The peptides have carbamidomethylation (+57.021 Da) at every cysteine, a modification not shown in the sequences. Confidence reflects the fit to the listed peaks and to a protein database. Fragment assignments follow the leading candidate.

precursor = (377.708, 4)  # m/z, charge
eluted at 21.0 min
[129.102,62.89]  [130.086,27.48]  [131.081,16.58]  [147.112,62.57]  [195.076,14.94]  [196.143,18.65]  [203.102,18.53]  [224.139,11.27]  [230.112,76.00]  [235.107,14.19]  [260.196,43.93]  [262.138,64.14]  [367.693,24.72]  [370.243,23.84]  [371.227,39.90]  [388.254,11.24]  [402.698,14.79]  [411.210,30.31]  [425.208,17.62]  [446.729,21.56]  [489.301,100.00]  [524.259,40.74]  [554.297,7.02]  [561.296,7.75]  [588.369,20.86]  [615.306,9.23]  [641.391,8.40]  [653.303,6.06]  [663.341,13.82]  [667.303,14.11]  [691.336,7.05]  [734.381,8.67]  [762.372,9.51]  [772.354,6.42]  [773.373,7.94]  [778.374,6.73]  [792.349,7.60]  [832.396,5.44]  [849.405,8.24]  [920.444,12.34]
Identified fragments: [(489.301, "y4"), (230.112, "internal TQ"), (129.102, "y1-H2O"), (147.112, "y1"), (260.196, "y2"), (371.227, "y3-NH3"), (130.086, "y1-NH3"), (370.243, "y3-H2O"), (588.369, "y5"), (425.208, "b8^2+"), (235.107, "internal FS"), (663.341, "a6"), (920.444, "b9"), (388.254, "y3"), (641.391, "y6-H2O"), (849.405, "b8"), (691.336, "b6"), (778.374, "b7")]
Sequences that fit:
#1 KGDKDFSAAVTQIK	0.99
Formula: C66H110N18O22 | Intensity explained: 60% | Backbone bonds with an ion: 8 of 13 | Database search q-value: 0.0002 | Residues whose order the peaks leave open: K1-F6

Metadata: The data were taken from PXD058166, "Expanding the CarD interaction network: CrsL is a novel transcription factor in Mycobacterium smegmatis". The sample analysed here came from Mycolicibacterium smegmatis. Sample conditions: material: cells; genotype: wild type (untagged); time: stationary phase (24 h); medium: Middlebrook 7H9 with 0.2% glycerol and 0.05% Tween 80; extract: anti-FLAG immunoprecipitation eluate. The digesting enzyme was trypsin. Instrument and fragmentation method: Orbitrap Fusion Lumos, HCD.